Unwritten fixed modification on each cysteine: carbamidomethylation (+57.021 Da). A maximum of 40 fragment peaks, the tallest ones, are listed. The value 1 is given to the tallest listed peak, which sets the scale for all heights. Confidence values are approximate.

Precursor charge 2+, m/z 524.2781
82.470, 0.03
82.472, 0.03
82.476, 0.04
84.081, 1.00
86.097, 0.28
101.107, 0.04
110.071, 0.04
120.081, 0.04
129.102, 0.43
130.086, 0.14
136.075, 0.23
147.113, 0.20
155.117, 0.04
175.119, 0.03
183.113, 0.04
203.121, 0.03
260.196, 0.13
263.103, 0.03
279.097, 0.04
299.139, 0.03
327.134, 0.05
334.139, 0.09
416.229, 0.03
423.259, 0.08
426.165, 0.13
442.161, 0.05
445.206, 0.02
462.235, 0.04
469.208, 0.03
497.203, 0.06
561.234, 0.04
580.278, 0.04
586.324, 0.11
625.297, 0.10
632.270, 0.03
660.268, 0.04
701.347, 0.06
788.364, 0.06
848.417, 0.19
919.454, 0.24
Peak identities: 147.113 y1 | 260.196 y2 | 423.259 y3 | 586.324 y4 | 701.347 y5 | 848.417 y6 | 919.454 y7 | 462.235 b4 | 625.297 b5 | 788.364 b6 | 129.102 y1-18 | 130.086 y1-17 | 183.113 b2-17 | 445.206 b4-17 | 101.107 a1 | 263.103 int(FD) | 279.097 int(DY) | 299.139 int(YY-28) | 327.134 int(YY) | 334.139 int(AFD) | 426.165 int(FDY) | 442.161 int(DYY) | 497.203 int(AFDY) | 84.081 imm K-17 | 86.097 imm L/I | 120.081 imm F | 136.075 imm Y
Call: KAFDYYLK (prob. 99%)
PTMs: none
Precursor error: -1.9 ppm
Measured neutral mass: 1046.542 Da
Order not fixed by the main ion series: none

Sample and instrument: The analysed material came from Schistosoma mansoni. Reanalysis of shotgun proteomics data from dissected esophageal fragments of adult Schistosoma mansoni worms, aimed at characterising esophageal gland proteins (such as MEG proteins) as potential vaccine antigens. The original design compared esophageal fragments with the posterior male body as a reference proteome. Recorded for this sample: material: esophageal fragment of adult worm; time: adult, 45 days after mouse infection. The proteins underwent trypsin digestion. The instrument used was Q Exactive HF.